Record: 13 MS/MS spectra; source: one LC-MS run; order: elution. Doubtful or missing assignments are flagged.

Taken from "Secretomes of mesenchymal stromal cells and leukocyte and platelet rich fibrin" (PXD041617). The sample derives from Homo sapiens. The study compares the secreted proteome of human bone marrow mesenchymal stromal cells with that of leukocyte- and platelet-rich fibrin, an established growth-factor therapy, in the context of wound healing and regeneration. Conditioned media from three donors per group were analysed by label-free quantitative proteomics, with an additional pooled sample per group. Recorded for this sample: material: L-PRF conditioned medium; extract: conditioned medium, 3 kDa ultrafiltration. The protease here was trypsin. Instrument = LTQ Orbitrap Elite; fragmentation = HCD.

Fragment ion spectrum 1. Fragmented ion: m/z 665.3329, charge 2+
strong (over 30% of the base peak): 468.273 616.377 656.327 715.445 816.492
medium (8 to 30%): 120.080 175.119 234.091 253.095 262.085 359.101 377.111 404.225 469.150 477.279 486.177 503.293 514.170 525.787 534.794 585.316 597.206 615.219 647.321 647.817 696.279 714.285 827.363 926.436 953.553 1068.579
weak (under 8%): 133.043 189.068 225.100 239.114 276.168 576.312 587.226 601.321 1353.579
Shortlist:
* C[+57.0215]TDHTVLVQTR (99%)
Modifications: carbamidomethylation on C1; Monoisotopic mass: 1328.6507 Da; Precursor mass error: +0.4 ppm; Share of listed intensity explained: 91%
Ion assignments: 816.49 [y_7], 715.45 [y_6], 656.33 [precursor-H2O²⁺], 616.38 [y_5], 468.27 [y_8-H2O²⁺], 503.29 [y_4], 953.55 [y_8], 1068.58 [y_9], 486.18 [a_4], 404.23 [y_3], 477.28 [y_8²⁺], 514.17 [b_4], 615.22 [b_5], 175.12 [y_1], 714.29 [b_6], 827.36 [b_7], 234.09 [a_2], 597.21 [b_5-H2O], 253.10 [internal DH], 696.28 [b_6-H2O], 377.11 [b_3], 534.79 [y_9²⁺], 525.79 [y_9-H2O²⁺], 262.09 [b_2], 359.10 [b_3-H2O], 926.44 [b_8], 585.32 [y_10²⁺], 587.23 [a_5], 133.04 [a_1], 576.31 [y_10-H2O²⁺], 225.10 [internal DH-CO], 239.11 [internal HT], 276.17 [y_2]

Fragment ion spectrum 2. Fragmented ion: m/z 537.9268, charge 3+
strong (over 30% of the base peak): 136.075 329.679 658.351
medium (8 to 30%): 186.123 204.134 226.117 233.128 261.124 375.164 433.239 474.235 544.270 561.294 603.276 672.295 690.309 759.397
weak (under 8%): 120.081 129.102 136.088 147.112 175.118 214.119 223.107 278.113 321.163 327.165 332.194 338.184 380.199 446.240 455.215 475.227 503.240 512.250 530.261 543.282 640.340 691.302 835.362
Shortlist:
* PYNVESYTPQTQGK (99%)
Modifications: none; Monoisotopic mass: 1610.7577 Da; Precursor mass error: +0.6 ppm; Share of listed intensity explained: 90%
Ion assignments: 658.35 [y_6], 136.08 [immonium Y], 329.68 [y_6²⁺], 433.24 [y_4], 375.16 [b_3], 474.24 [b_4], 690.31 [b_6], 233.13 [a_2], 226.12 [internal PQ], 672.30 [b_6-H2O], 204.13 [y_2], 561.29 [y_5], 544.27 [y_5-NH3], 186.12 [y_2-H2O], 261.12 [b_2], 603.28 [b_5], 759.40 [y_7], 321.16 [y_6-NH3²⁺], 327.17 [internal TPQ], 129.10 [y_1-H2O], 446.24 [a_4], 512.25 [internal PQTQG], 214.12 [internal NV], 543.28 [y_5-H2O], 147.11 [y_1], 278.11 [internal YN], 332.19 [y_3], 640.34 [y_6-H2O], 835.36 [b_7-H2O], 380.20 [y_7²⁺]

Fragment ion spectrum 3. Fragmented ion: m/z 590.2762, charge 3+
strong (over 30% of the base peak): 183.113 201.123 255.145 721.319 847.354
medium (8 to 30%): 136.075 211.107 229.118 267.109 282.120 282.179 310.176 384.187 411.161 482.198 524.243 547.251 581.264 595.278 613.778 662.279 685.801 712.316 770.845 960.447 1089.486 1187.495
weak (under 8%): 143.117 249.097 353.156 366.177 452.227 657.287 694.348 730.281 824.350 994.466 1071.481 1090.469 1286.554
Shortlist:
* EVVAGSHELGQDYEHV (99%)
Modifications: none; Monoisotopic mass: 1767.8064 Da; Precursor mass error: +0.2 ppm; Share of listed intensity explained: 75%
Ion assignments: 201.12 [a_2], 255.15 [y_2], 721.32 [y_13²⁺], 847.35 [y_7], 229.12 [b_2], 960.45 [y_8], 310.18 [b_3-H2O], 613.78 [y_10²⁺], 685.80 [y_12²⁺], 770.85 [y_14²⁺], 547.25 [y_4], 1089.49 [y_9], 411.16 [internal GSHE], 267.11 [internal HE], 662.28 [y_5], 384.19 [y_3], 211.11 [b_2-H2O], 136.08 [immonium Y], 712.32 [y_13-H2O²⁺], 282.12 [internal GSH], 249.10 [internal HE-H2O], 353.16 [internal AGSH], 366.18 [y_3-H2O], 657.29 [y_11²⁺], 1071.48 [y_9-H2O]

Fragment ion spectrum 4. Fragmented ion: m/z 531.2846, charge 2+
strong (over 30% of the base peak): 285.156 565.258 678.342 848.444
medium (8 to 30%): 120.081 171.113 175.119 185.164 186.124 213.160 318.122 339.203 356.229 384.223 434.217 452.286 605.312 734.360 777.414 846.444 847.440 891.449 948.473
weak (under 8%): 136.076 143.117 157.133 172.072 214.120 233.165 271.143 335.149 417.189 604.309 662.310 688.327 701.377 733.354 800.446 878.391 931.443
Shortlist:
* LGNVIMVC[+57.0215]R (99%)
Modifications: carbamidomethylation on C8; Monoisotopic mass: 1060.5522 Da; Precursor mass error: +2.3 ppm; Share of listed intensity explained: 70%
Ion assignments: 678.34 [y_5], 565.26 [y_4], 285.16 [b_3], 948.47 [y_8], 185.16 [internal VI-CO], 777.41 [y_6], 175.12 [y_1], 356.23 [a_4], 434.22 [y_3], 186.12 [internal NV-CO], 171.11 [b_2], 318.12 [y_2-NH3], 213.16 [internal VI], 891.45 [y_7], 384.22 [b_4], 335.15 [y_2], 172.07 [internal GN], 931.44 [y_8-NH3], 214.12 [internal NV], 143.12 [a_2], 417.19 [y_3-NH3]

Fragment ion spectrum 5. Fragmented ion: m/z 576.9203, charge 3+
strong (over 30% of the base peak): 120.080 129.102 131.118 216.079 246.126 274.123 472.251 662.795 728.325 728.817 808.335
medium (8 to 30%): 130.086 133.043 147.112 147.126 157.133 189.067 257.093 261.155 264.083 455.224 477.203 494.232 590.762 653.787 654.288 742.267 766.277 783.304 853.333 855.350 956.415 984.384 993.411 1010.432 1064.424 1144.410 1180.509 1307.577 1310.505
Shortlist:
* LC[+57.0215]MGSGLNLC[+57.0215]EPNNK with a sodium ion in place of a proton (+21.982 Da) (unlocalised) (90%)
Ion assignments: 662.80 [y_12²⁺], 274.12 [b_2], 728.33 [y_13²⁺], 472.25 [y_4], 808.34 [y_14²⁺], 129.10 [y_1-H2O], 246.13 [a_2], 1010.43 [y_8], 133.04 [immonium C(cam)], 147.11 [y_1], 261.16 [y_2], 783.30 [y_6], 654.29 [y_12-NH3²⁺], 993.41 [y_8-NH3], 130.09 [y_1-NH3], 766.28 [y_6-NH3], 189.07 [internal MG], 455.22 [y_4-NH3], 653.79 [y_12-H2O²⁺]

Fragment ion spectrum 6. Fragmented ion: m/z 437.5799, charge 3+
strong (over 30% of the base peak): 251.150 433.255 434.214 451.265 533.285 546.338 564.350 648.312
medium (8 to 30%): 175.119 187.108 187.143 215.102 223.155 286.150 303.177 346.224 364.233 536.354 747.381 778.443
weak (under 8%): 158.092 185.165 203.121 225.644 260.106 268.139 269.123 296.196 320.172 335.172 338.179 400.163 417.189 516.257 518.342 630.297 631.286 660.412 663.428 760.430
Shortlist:
* HLLSLVDVMQR (99%)
Modifications: none; Monoisotopic mass: 1309.7176 Da; Precursor mass error: +0.2 ppm; Share of listed intensity explained: 92%
Ion assignments: 648.31 [y_5], 434.21 [y_3], 533.29 [y_4], 251.15 [b_2], 564.35 [b_5], 546.34 [b_5-H2O], 451.27 [b_4], 433.26 [b_4-H2O], 175.12 [y_1], 187.11 [internal VD-CO], 223.16 [a_2], 303.18 [y_2], 778.44 [b_7], 364.23 [b_3], 346.22 [b_3-H2O], 536.35 [a_5], 286.15 [y_2-NH3], 215.10 [internal VD], 747.38 [y_6], 417.19 [y_3-NH3], 260.11 [internal MQ], 631.29 [y_5-NH3], 630.30 [y_5-H2O], 158.09 [y_1-NH3], 760.43 [b_7-H2O], 516.26 [y_4-NH3]

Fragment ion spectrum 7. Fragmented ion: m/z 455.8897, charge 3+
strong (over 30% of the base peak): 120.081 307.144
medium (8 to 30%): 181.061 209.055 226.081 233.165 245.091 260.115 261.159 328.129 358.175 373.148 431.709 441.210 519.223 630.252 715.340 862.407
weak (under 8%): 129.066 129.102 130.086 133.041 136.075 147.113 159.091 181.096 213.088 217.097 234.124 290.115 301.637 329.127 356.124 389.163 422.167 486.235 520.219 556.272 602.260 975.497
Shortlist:
* ENFLFLT[-18.0106]PDC[+57.0215]K (90%)
Modifications: dehydration on T7 and carbamidomethylation on C10; Monoisotopic mass: 1364.6435 Da; Precursor mass error: +2.8 ppm; Share of listed intensity explained: 72%
Ion assignments: 120.08 [immonium F], 307.14 [y_2], 233.17 [internal FL-CO], 715.34 [y_6], 519.22 [y_4], 862.41 [y_7], 358.18 [y_6²⁺], 260.12 [y_4²⁺], 431.71 [y_7²⁺], 261.16 [internal FL], 226.08 [b_2-H2O], 373.15 [b_3-H2O], 422.17 [y_3], 129.10 [y_1-H2O], 147.11 [y_1], 486.24 [b_4-H2O], 602.26 [y_5], 975.50 [y_8], 213.09 [internal PD], 301.64 [y_5²⁺], 181.10 [internal T[-18.0106]P], 133.04 [immonium C(cam)], 290.12 [y_2-NH3], 130.09 [y_1-NH3]

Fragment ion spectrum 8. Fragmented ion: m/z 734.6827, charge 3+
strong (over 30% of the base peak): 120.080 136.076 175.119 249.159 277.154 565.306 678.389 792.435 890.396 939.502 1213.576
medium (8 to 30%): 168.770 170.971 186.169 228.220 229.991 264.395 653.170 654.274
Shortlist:
* YLSPGDEQVNC[+57.0215]FNINYLR (90%)
Modifications: carbamidomethylation on C11; Monoisotopic mass: 2201.0212 Da; Precursor mass error: +2.3 ppm; Share of listed intensity explained: 75%
Ion assignments: 136.08 [immonium Y], 565.31 [y_4], 249.16 [a_2], 792.44 [y_6], 120.08 [immonium F], 939.50 [y_7], 277.15 [b_2], 1213.58 [y_9], 678.39 [y_5], 175.12 [y_1]

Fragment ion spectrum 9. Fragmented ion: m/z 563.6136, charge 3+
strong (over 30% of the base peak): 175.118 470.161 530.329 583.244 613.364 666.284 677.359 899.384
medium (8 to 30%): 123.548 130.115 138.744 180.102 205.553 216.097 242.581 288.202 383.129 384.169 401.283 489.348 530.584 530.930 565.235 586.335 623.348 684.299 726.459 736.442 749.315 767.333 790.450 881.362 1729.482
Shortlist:
* [+43.0058]-DSHSLTTNIM[+15.9949]EILR (90%)
Modifications: carbamylation on the N-terminus and oxidation on M10; Monoisotopic mass: 1687.8199 Da; Precursor mass error: -0.6 ppm; Share of listed intensity explained: 74%
Ion assignments: 530.33 [y_4], 613.36 [y_5-CH4SO], 677.36 [y_5], 175.12 [y_1], 470.16 [b_4], 666.28 [b_6-H2O], 899.38 [b_8], 583.24 [b_5], 565.24 [b_5-H2O], 684.30 [b_6], 767.33 [b_7-H2O], 401.28 [y_3], 288.20 [y_2], 384.17 [b_7-H2O²⁺], 881.36 [b_8-H2O], 790.45 [y_6], 383.13 [b_3], 216.10 [internal TN]

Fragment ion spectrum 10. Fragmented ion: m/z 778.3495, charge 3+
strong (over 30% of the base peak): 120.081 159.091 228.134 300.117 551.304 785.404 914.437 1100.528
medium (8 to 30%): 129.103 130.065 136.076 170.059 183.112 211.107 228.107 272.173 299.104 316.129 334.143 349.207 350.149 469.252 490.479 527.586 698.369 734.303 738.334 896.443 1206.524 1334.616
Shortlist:
* LNPSDPNTC[+57.0215]SFWESFTTTTK (90%)
Modifications: carbamidomethylation on C9; Monoisotopic mass: 2332.0318 Da; Precursor mass error: -2.2 ppm; Share of listed intensity explained: 73%
Ion assignments: 120.08 [immonium F], 159.09 [immonium W], 914.44 [y_8], 785.40 [y_7], 228.13 [b_2], 1100.53 [y_9], 300.12 [internal PSD], 551.30 [y_5], 129.10 [y_1-H2O], 349.21 [y_3], 738.33 [b_7], 1334.62 [y_11], 211.11 [b_2-NH3], 698.37 [y_6], 896.44 [y_8-H2O], 316.13 [internal WE]

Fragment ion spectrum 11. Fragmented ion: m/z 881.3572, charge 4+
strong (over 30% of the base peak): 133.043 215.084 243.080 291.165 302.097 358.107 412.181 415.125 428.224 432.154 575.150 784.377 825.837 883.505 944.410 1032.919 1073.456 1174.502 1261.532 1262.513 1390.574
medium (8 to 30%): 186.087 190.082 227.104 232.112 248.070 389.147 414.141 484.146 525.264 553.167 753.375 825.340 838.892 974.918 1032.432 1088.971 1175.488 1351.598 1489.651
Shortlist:
* C[+39.9949]VDGC[+57.0215]SC[+57.0215]PEGQLLDEGLC[+57.0215]VESTEC[+57.0215]PC[+57.0215]VHSGK (75%)
* something else (25%)
Ion assignments: 784.38 [y_7], 215.08 [a_2], 432.15 [internal VDGC[+57.0215]], 1390.57 [y_12], 415.13 [b_4], 412.18 [internal PEGQ], 1261.53 [y_11], 428.22 [y_4], 133.04 [immonium C(cam)], 944.41 [y_8], 243.08 [b_2], 575.15 [b_5], 291.17 [y_3], 358.11 [b_3], 825.84 [y_14²⁺ M+1], 1174.50 [y_10], 1073.46 [y_9], 302.10 [internal DEG], 1032.43 [y_18²⁺], 227.10 [internal PE], 186.09 [internal GQ], 1489.65 [y_13], 1088.97 [y_19²⁺], 525.26 [internal PEGQL], 825.34 [y_14²⁺], 248.07 [internal C[+57.0215]S], 974.92 [y_17²⁺], 389.15 [internal C[+57.0215]VE]

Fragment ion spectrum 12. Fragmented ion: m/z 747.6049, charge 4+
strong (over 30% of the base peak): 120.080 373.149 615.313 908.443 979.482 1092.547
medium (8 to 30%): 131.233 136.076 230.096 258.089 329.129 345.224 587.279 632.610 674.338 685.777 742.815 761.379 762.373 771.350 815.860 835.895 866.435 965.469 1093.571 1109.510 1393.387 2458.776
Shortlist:
* PC[+57.0215]ALSEIGC[+57.0215]HMNIFQHLAFSDVDVAR (90%)
Modifications: carbamidomethylation on C2 and carbamidomethylation on C9; Monoisotopic mass: 2986.3888 Da; Precursor mass error: +0.6 ppm; Share of listed intensity explained: 65%
Ion assignments: 979.48 [y_9], 908.44 [y_8], 120.08 [immonium F], 615.31 [y_11²⁺], 1092.55 [y_10], 258.09 [b_2], 685.78 [b_12²⁺], 329.13 [b_3], 771.35 [b_7], 345.22 [y_3], 866.44 [y_15²⁺], 230.10 [a_2], 632.61 [b_16³⁺], 674.34 [y_6], 761.38 [y_7], 815.86 [b_14²⁺]

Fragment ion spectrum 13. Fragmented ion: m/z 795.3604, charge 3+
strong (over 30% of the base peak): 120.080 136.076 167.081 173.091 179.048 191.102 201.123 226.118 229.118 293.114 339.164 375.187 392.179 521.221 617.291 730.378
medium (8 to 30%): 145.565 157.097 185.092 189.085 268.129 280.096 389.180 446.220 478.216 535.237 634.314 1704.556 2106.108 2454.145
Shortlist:
* VEYELSEEGDEPQYLDLPSTA (90%)
Modifications: none; Monoisotopic mass: 2383.0591 Da; Precursor mass error: +0.1 ppm; Share of listed intensity explained: 70%
Ion assignments: 136.08 [immonium Y], 375.19 [y_4], 191.10 [y_2], 226.12 [internal PQ], 229.12 [b_2], 173.09 [y_2-H2O], 730.38 [internal PQYLDL], 617.29 [internal PQYLD], 201.12 [a_2], 293.11 [internal EY], 392.18 [b_3], 521.22 [b_4], 167.08 [internal PS-H2O], 185.09 [internal PS], 634.31 [b_5], 535.24 [internal EYEL], 157.10 [internal PS-CO], 389.18 [internal PQY], 189.09 [internal ST]